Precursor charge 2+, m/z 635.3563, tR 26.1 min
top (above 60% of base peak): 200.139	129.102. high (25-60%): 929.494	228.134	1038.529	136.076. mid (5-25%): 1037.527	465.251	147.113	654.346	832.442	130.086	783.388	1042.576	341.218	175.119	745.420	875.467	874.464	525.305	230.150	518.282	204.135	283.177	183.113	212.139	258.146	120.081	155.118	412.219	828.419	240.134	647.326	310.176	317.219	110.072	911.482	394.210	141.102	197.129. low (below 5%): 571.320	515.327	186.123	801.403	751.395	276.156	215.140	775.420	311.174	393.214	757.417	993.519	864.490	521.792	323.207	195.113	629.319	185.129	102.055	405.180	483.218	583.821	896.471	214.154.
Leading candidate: NILPGKELEEK, 0.99
Modifications: none
Formula: C56H96N14O19
Error: +0.3 ppm
Bonds covered: 8 of 10
Source protein: Centrosomal protein of 152 kDa (CEP152, O94986)
Organism: Homo sapiens
Order taken from the database: N1-I2, L8-E9
Peak labels: Imm-E (102.055); y1-18 (129.102); y1-17 (130.086); y1 (147.113); int. GK (186.123); a2 (200.139); b2 (228.134); y2-18 (258.146); y2 (276.156); int. PGK (283.177); b3-18 (323.207); b3 (341.218); int. PGKE (412.219); y8^2 (465.251); y4 (518.282); y9^2 (521.792); int. PGKEL (525.305); y5-18 (629.319); y5 (647.326); int. PGKELE (654.346); y6 (775.420); y7 (832.442); y8-18 (911.482); y8 (929.494); y9 (1042.576)

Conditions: Sample from Homo sapiens. Sample conditions: material: purified centrosomes; extract: centrosome fraction; method: nanoLC-MS/MS, Q Exactive. The enzyme used for digestion was trypsin. These are HCD spectra.